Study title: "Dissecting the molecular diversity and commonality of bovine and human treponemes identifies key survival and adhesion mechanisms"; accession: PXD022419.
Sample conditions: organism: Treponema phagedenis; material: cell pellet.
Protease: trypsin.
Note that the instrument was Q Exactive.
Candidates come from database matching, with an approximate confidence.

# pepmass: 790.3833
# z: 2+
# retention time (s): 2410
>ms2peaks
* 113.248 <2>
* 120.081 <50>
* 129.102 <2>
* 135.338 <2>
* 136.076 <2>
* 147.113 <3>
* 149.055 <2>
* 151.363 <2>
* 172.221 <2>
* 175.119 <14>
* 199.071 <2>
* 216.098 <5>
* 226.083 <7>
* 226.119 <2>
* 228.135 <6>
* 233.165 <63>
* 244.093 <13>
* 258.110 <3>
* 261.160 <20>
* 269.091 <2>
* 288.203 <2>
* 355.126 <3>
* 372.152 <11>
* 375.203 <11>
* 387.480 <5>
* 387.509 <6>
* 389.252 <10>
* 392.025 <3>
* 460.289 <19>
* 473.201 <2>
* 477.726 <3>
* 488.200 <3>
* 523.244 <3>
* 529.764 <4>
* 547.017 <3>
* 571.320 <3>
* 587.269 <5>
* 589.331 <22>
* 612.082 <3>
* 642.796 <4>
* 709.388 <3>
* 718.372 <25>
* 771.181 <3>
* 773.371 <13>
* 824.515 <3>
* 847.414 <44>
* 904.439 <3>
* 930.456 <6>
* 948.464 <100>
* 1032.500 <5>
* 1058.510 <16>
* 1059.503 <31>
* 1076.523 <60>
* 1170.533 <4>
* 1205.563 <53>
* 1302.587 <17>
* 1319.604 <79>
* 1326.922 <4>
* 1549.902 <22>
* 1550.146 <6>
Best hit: FINEQTEEEATLR
Match probability: 0.99
Modifications: none
Calculated monoisotopic mass: 1578.7526 Da
Explained intensity: 85%
Backbone bonds with an ion: 11 of 12
Source protein: Ferritin (ftnA, A0A0B7GY71)
Protein positions: 123-135
Neutral mass: 1578.752 Da
Interpreted peaks: 948.464 is y_8 | 1319.604 is y_11 | 233.165 is a_2 | 1076.523 is y_9 | 1205.563 is y_10 | 120.081 is Imm-F | 847.414 is y_7 | 1059.503 is y_9-NH3 | 718.372 is y_6 | 589.331 is y_5 | 261.160 is b_2 | 460.289 is y_4 | 1302.587 is y_11-NH3 | 1058.510 is y_9-H2O | 175.119 is y_1 | 244.093 is int. NE | 375.203 is b_3 | 372.152 is int. NEQ | 389.252 is y_3 | 226.083 is int. NE-H2O | 228.135 is int. IN | 930.456 is y_8-H2O | 216.098 is int. NE-CO | 529.764 is y_9-H2O++ | 571.320 is y_5-H2O | 488.200 is int. EQTE | 258.110 is int. EQ | 473.201 is int. NEQT | 288.203 is y_2